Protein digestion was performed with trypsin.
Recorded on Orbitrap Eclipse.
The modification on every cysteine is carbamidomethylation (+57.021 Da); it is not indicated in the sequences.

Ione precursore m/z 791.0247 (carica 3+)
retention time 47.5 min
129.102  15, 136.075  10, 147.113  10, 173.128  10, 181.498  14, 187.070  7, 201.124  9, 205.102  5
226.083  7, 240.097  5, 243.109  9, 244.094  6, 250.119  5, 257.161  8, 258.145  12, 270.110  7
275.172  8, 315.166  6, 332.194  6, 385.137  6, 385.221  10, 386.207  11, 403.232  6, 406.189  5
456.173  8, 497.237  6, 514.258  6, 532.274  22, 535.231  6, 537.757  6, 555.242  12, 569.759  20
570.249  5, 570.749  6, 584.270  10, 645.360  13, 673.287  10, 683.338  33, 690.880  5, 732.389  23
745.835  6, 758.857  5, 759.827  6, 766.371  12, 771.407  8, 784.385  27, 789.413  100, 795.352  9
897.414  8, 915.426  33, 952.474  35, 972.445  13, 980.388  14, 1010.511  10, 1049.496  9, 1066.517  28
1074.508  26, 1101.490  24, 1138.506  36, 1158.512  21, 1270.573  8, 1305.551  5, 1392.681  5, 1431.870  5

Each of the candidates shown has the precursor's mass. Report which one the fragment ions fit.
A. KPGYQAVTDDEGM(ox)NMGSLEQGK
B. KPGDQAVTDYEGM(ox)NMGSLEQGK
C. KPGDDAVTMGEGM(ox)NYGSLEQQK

C, peptide KPGDDAVTMGEGM(ox)NYGSLEQQK.

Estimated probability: 99%
Peak annotations:
129.102 → y1-18
136.075 → Imm-Y
147.113 → y1
173.128 → int(VT-28)
187.070 → int(DA)
201.124 → int(VT)
226.083 → int(GEG-18)
244.094 → int(GEG)
257.161 → y2-18
258.145 → y2-17
270.110 → int(PGD)
275.172 → y2
385.137 → int(PGDD)
385.221 → y3-18
386.207 → y3-17
403.232 → y3
456.173 → int(PGDDA)
514.258 → y4-18
532.274 → y4
555.242 → int(PGDDAV)
570.749 → b12-18^2
584.270 → b6
645.360 → y5
683.338 → b7
732.389 → y6
766.371 → b8-18
771.407 → y7-18
784.385 → b8
789.413 → y7
897.414 → b9-18
915.426 → b9
952.474 → y8
972.445 → b10
1049.496 → y9-17
1066.517 → y9
1101.490 → b11
1158.512 → b12
1270.573 → y11
1305.551 → b13